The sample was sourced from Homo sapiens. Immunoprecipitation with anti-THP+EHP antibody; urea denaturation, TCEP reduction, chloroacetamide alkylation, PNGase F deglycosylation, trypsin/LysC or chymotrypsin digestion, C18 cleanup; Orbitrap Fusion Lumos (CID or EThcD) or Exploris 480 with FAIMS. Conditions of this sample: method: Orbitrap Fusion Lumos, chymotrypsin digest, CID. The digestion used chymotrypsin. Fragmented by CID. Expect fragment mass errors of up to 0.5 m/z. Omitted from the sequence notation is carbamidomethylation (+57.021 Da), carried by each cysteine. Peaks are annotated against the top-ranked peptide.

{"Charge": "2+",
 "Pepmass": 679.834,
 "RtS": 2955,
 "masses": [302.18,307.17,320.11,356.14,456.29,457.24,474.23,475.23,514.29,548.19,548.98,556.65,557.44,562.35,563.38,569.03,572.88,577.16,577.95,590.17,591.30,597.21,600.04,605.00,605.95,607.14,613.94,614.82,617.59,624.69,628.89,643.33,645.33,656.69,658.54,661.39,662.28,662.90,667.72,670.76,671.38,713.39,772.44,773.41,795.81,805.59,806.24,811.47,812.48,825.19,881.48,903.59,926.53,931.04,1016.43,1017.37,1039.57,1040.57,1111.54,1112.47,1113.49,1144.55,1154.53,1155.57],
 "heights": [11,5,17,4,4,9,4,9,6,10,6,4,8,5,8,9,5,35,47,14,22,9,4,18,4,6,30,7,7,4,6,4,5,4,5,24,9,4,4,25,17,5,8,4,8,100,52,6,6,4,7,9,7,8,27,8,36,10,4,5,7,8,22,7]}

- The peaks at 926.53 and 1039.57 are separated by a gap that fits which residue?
  For a gap of 113.04, the match is leucine or isoleucine (L/I), with residue mass 113.08.

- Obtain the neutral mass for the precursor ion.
  With 1.00728 as the proton mass, (m/z − 1.00728) × 2 = 1357.653 Da.

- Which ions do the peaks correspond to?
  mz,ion
577.95,b10^2
1039.57,b9
1016.43,y8
670.76,prec-H2O^2
1154.53,b10
320.11,y2
302.18,y2-H2O
548.19,y4
1040.57,b9 isotope
1017.37,y8 isotope
1144.55,y9
1155.57,b10 isotope
926.53,b8
811.47,b7
572.88,y9^2

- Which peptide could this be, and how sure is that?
  LTKPENQDIDW
Reliability: 99%

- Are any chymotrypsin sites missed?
  1, located after L1.

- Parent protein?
  Plastin-3 (PLS3, P13797), residues 380 to 390.

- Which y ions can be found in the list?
  y2, y4, y8 and y9.